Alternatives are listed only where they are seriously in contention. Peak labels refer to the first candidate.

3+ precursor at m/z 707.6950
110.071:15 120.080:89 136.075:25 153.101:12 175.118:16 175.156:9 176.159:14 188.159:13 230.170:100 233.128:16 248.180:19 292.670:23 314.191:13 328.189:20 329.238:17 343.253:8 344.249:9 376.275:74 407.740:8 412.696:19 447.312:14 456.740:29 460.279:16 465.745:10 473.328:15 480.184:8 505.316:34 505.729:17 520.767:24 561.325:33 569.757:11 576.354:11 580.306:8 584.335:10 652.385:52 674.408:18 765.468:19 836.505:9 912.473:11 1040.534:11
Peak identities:
ion	m/z
y1 +K(tmt)	376.28
y2 +E	505.32
y3 +F	652.39
y4 +L	765.47
y5 +A	836.51
b5^2	412.70
b7^2 +AD	505.73
b9^2 +AG	569.76
b3-H3PO4	584.34
b3-H3PO4^2	292.67
b4-H3PO4^2	328.19
b7-H3PO4	912.47
b7-H3PO4^2	456.74
b9-H3PO4	1040.53
b9-H3PO4^2	520.77
Imm-F	120.08
cleaved tag	230.17
Sequence: (tmt)-RES(ph)AAADAGFALFEK(tmt)
Match probability: 0.99
Mods: a TMT 6/10/11-plex tag on the N-terminus, phosphorylation on S3 and a TMT 6/10/11-plex tag on K15 | Molecular formula: C86[13C]8H148N21[15N]2O30P | Calculated mass: 2120.0709 Da | Precursor mass error: -3.6 ppm | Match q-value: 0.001 | Source protein: RNA-binding protein 5 (RBM5, P52756) | Precursor neutral mass: 2120.063 Da | Stretches of unproven order: R1-A5, A6-D7, A8-G9

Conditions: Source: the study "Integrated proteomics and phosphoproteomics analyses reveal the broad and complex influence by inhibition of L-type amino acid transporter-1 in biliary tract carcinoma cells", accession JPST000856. Species sampled: Homo sapiens. Recorded for this sample: strain: KKU-213; material: biliary tract cancer cells; extract: IMAC phosphopeptide enrichment. Digested with trypsin. Measured on Q Exactive.